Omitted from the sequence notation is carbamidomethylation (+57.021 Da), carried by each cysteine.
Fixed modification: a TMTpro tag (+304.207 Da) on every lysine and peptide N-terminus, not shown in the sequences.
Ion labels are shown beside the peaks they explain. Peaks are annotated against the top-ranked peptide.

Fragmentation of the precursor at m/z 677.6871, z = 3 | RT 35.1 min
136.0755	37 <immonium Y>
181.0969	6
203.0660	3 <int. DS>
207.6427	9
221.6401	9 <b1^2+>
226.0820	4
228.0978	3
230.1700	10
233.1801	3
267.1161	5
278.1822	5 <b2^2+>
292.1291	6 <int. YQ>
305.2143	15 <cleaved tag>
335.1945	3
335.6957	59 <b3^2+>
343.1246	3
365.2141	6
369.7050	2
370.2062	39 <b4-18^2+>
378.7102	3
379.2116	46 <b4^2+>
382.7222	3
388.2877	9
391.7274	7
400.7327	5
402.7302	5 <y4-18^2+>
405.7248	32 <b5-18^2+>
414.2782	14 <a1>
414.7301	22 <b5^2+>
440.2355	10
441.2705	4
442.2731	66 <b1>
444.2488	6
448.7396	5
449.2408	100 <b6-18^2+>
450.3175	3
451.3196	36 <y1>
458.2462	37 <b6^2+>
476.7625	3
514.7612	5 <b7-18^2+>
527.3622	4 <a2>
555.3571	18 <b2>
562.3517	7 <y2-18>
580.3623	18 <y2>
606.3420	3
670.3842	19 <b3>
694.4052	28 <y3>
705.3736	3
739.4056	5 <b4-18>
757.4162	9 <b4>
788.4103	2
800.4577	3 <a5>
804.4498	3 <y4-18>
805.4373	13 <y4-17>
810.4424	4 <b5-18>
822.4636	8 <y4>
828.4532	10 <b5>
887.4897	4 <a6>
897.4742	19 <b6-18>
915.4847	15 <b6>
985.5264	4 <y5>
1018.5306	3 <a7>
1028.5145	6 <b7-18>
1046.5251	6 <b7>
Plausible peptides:
1. HIDSASMYQNEK (high, 99%)
Mods: only the fixed ones
Theoretical neutral mass: 2030.0388 Da
Mass error: +0.3 ppm
Matched intensity: 86%
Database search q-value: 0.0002
Protein's organism: Mus musculus
Residues whose order the peaks leave open: none

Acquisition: The analysed material came from Mus musculus. Sample details: material: liver; mixed channels: liver from 8 mouse strains (129S1/SvImJ, A/J, C57BL/6J, CAST/EiJ, NOD/ShiLtJ, NZO/HlLtJ, PWK/PhJ, WSB/EiJ). Proteins were subjected to digestion with trypsin. Recorded with HCD fragmentation (instrument: Orbitrap Eclipse).